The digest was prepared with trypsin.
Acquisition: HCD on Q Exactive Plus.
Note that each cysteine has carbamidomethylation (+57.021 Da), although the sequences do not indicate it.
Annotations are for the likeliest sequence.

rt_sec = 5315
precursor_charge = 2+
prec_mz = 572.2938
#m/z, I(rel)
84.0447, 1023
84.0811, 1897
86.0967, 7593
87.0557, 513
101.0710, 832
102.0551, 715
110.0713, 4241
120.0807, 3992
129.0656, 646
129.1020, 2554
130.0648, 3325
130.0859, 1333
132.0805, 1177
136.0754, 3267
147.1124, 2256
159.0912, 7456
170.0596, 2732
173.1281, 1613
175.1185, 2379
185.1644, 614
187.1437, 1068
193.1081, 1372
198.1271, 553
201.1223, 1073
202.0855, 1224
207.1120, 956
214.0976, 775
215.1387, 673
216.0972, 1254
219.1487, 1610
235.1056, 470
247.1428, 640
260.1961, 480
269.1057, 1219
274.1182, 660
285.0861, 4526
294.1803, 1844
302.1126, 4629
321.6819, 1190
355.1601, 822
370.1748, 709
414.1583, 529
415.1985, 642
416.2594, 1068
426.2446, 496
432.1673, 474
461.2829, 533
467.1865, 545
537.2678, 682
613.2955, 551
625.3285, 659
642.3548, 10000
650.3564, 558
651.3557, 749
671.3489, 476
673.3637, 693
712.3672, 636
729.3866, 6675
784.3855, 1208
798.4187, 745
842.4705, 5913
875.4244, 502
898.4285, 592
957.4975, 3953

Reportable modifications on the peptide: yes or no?
None to report.

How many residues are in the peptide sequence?
Its length is 9 residues.

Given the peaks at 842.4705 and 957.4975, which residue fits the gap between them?
The residue mass of aspartate (D) is 115.0269, which matches the gap of 115.0270.

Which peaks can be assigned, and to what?
imm(E-H2O) at 84.0447, imm(L/I) at 86.0967, imm(Q) at 101.0710, imm(E) at 102.0551, imm(W) at 159.0912, internal-LS-CO at 173.1281, y1 at 175.1185, internal-LS at 201.1223, a2 at 274.1182, b2 at 302.1126, y5²⁺ at 321.6819, internal-PEQ at 355.1601, b3 at 415.1985, y3 at 416.2594, y5-NH3 at 625.3285, y5 at 642.3548, y6-NH3 at 712.3672, y6 at 729.3866, y7 at 842.4705, y8 at 957.4975

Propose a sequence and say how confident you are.
#1 WDLSPEQIR | 99%

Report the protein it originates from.
Neurolysin, mitochondrial (Nln, Q91YP2), residues 50 to 58.

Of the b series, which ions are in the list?
b2 and b3.

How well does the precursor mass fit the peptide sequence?
From the calculated m/z, 572.2933, an error of +0.9 ppm follows.